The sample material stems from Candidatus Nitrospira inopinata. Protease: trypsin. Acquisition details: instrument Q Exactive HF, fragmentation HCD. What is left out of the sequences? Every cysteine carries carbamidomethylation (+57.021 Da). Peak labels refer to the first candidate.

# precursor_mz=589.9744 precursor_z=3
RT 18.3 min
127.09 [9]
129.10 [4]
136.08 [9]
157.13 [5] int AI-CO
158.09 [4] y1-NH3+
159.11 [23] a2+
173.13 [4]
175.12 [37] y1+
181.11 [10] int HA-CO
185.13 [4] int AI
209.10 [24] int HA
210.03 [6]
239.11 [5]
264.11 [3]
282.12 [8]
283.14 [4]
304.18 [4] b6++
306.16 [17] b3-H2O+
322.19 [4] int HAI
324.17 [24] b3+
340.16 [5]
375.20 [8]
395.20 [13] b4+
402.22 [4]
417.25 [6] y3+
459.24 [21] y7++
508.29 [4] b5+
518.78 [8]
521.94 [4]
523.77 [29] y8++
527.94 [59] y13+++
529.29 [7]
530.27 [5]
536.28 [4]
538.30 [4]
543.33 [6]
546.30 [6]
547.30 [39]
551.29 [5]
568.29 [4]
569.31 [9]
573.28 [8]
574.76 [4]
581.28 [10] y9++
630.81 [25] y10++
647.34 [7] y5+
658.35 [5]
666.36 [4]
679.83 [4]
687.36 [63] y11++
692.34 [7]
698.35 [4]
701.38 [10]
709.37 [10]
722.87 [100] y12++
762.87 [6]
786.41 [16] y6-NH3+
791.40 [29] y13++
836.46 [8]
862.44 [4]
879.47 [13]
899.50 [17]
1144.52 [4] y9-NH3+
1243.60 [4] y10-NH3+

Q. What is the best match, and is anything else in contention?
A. SVHAIVDENRTELER
Confidence: very strong